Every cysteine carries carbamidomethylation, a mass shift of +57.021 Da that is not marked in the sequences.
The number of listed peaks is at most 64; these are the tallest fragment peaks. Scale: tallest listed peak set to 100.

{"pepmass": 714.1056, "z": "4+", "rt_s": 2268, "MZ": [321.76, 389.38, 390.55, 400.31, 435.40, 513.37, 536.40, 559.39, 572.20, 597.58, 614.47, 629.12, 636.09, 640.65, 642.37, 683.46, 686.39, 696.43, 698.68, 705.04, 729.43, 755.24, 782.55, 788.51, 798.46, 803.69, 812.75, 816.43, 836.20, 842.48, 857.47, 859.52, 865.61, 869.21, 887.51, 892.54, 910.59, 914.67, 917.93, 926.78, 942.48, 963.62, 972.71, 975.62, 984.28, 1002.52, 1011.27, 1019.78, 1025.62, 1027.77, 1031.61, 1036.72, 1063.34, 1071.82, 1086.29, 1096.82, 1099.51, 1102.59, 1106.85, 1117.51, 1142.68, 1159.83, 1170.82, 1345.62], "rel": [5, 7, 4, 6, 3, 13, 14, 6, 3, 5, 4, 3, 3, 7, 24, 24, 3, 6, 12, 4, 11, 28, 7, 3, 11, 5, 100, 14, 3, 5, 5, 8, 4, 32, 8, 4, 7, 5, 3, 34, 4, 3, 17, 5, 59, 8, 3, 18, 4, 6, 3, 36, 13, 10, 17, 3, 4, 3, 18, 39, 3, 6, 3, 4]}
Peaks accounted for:
812.75 y13++
984.28 y16++
1117.51 b10
1036.72 b18++
926.78 y15++
869.21 y14++
755.24 y12++
683.46 y5
642.37 b5
1019.78 y17++
1106.85 y19++
972.71 b17++
1086.29 b19++
816.43 b7
536.40 y4
513.37 b4
1063.34 y18++
698.68 y11++
798.46 b7-H2O
729.43 b6
859.52 a8
887.51 b8
1002.52 b9
782.55 y6
910.59 y7
389.38 y3
400.31 b3
1159.83 b20++
559.39 b10++
321.76 b5++
1345.62 b12
865.61 b15++
1099.51 b10-H2O
1025.62 y8
892.54 y7-H2O
788.51 a7
Interpretation: RDQLESSADDIDLDRVDQVFFITR
How sure: 99%
Modifications: none
Mass error: -0.3 ppm
Matched intensity: 84%
Bonds covered: 18 of 23
Observed mass: 2852.393 Da
Residues whose order the peaks leave open: R1-Q3, D14-R15, I22-R24

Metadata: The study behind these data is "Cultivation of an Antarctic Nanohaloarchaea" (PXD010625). Sample conditions: run type: fraction series; organism: Candidatus Nanohaloarchaeum antarcticus with Halorubrum lacusprofundi (enrichment co-culture); material: cells (whole cell protein extract); extract: SDS-PAGE gel slice, in-gel trypsin digest; fraction: gel slice 52-95 kDa. The peptides come from proteins digested with trypsin. Instrument = Orbitrap Fusion Lumos. Fragment masses are of low resolution, good to about 0.5 m/z.